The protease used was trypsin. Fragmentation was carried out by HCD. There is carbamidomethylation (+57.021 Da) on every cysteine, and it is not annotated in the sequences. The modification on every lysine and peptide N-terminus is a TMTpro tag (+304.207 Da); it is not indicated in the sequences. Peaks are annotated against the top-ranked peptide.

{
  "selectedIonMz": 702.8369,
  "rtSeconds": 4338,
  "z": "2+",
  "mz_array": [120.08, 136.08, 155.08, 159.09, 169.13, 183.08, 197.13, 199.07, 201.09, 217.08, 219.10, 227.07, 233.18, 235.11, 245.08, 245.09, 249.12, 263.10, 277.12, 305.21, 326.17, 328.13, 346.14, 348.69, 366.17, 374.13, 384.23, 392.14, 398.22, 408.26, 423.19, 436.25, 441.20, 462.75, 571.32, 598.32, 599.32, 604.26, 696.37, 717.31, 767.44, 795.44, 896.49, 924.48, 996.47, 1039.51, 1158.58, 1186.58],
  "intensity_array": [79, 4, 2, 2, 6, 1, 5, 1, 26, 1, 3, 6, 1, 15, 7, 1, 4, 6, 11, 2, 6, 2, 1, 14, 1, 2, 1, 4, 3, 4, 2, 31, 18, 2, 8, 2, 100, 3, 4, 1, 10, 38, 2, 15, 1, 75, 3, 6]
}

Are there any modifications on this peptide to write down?
The answer is no.

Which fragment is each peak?
120.08,F immonium
136.08,Y immonium
169.13,PV-CO internal
197.13,PV internal
201.09,y2-H2O
217.08,ED-CO internal
219.10,y2
227.07,ED-H2O internal
235.11,DF-CO internal
245.08,ED internal
249.12,FE-CO internal
263.10,DF internal
277.12,FE internal
305.21,cleaved tag
326.17,PVE internal
366.17,y3
374.13,EDF-H2O internal
392.14,EDF internal
408.26,a1
436.25,b1
441.20,PVED internal
571.32,a2
599.32,b2
696.37,b3
717.31,PVEDFE internal
767.44,a4
795.44,b4
896.49,a5
924.48,b5
1039.51,b6
1158.58,a7
1186.58,b7

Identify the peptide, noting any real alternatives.
MYPVEDFEA
Posterior probability: 0.99

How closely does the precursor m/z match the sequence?
The error is -0.8 ppm, given a calculated m/z of 702.8375.

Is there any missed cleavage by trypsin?
No site was missed.

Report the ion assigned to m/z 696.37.
The identity of the m/z 696.37 peak is b3: the first 3 residues (MYP), charge 1+.

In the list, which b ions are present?
b1, b2, b3, b4, b5, b6 and b7.